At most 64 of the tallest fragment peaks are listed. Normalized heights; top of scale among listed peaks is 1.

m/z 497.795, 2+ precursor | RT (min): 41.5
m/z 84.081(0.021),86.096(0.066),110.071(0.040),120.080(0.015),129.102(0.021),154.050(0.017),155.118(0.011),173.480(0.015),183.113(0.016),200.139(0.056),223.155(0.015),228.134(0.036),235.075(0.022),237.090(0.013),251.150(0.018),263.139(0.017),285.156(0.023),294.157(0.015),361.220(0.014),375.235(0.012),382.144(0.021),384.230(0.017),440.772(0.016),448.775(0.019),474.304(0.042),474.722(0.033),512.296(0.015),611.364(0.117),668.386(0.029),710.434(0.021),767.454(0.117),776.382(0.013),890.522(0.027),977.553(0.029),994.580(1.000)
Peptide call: NLGVHISRV
Confidence: high
Molecular formula: C43H75N15O12 | Calculated mass: 993.5720 Da | Matched intensity: 79% | Bond coverage: 6 of 8 | Precursor neutral mass: 993.575 Da | Order not shown by the fragments: S7-V9
Fragment ions: 361.22: y3, 474.30: y4, 611.36: y5, 710.43: y6, 767.45: y7, 440.77: y8^2, 228.13: b2, 285.16: b3, 200.14: a2, 994.58: parent, 294.16: int. GVH, 86.10: immonium L/I, 110.07: immonium H

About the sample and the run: In terms of species, the sample is from Homo sapiens. Sample preparation did not include digestion with a protease. MS instrument: Orbitrap Fusion.